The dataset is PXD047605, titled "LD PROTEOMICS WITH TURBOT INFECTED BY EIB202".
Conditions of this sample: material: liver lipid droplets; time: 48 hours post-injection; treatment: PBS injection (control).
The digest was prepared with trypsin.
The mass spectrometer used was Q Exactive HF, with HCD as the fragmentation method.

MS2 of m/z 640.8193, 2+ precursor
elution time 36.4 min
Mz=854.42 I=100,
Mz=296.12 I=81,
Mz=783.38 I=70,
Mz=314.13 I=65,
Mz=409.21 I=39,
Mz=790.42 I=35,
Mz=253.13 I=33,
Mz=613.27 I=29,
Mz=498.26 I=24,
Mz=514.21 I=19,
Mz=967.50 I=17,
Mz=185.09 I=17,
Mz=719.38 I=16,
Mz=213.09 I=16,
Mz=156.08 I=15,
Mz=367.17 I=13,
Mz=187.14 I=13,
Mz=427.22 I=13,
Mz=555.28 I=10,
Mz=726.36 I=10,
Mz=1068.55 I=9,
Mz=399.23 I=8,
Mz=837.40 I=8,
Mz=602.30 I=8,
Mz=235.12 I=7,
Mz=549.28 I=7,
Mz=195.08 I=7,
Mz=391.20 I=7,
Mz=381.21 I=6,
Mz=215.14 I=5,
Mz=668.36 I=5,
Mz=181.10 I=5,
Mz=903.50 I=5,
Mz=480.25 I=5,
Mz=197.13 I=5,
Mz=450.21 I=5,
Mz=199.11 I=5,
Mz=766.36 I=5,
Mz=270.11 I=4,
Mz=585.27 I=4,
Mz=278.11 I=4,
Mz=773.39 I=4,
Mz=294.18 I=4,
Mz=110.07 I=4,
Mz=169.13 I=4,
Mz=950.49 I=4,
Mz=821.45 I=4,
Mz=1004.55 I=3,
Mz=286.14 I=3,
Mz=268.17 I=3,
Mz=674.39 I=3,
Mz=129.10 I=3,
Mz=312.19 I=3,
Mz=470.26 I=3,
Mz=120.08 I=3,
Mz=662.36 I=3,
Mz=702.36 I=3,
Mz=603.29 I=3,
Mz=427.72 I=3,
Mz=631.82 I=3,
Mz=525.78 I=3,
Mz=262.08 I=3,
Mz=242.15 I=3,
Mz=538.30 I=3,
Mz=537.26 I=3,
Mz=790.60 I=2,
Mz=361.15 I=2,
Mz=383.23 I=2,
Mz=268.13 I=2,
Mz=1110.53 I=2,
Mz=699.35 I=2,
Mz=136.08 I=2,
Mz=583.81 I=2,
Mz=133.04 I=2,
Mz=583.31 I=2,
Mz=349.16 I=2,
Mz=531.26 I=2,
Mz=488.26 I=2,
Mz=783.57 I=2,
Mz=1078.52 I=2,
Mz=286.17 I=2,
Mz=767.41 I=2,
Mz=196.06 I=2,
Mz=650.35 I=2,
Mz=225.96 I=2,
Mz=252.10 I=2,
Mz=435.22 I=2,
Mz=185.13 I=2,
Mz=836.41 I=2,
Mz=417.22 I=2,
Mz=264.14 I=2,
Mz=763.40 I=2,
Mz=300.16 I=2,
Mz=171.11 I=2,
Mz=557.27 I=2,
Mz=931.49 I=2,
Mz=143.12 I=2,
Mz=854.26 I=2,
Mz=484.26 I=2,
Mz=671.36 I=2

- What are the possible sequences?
  DPTIAGIVM[+15.9949]NPH (99%)

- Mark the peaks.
  156.08 y1 | 253.13 y2 | 367.17 y3 | 514.21 y4 | 613.27 y5 | 726.36 y6 | 783.38 y7 | 854.42 y8 | 427.72 y8^2 | 967.50 y9 | 484.26 y9^2 | 1068.55 y10 | 583.31 y11^2 | 213.09 b2 | 314.13 b3 | 427.22 b4 | 498.26 b5 | 555.28 b6 | 668.36 b7 | 235.12 y2-H2O | 349.16 y3-H2O | 450.21 y4-CH4SO | 549.28 y5-CH4SO | 662.36 y6-CH4SO | 719.38 y7-CH4SO | 766.36 y7-NH3 | 790.42 y8-CH4SO | 837.40 y8-NH3 | 903.50 y9-CH4SO | 1004.55 y10-CH4SO | 525.78 y10-H2O^2 | 195.08 b2-H2O | 296.12 b3-H2O | 409.21 b4-H2O | 480.25 b5-H2O | 537.26 b6-H2O | 650.35 b7-H2O | 185.09 a2 | 286.14 a3 | 399.23 a4 | 470.26 a5 | 143.12 int GI-CO | 171.11 int GI | 181.10 int PT-H2O | 185.13 int IA | 187.14 int TI-CO | 197.13 int TI-H2O | 199.11 int PT | 215.14 int TI | 242.15 int IAG | 262.08 int M[+15.9949]N | 268.17 int TIA-H2O | 286.17 int TIA | 294.18 int PTI-H2O | 312.19 int PTI | 361.15 int VM[+15.9949]N | 417.22 int GIVM[+15.9949] | 110.07 H immonium | 583.81 y11^2 iso1

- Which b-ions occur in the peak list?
  b2, b3, b4, b5, b6 and b7.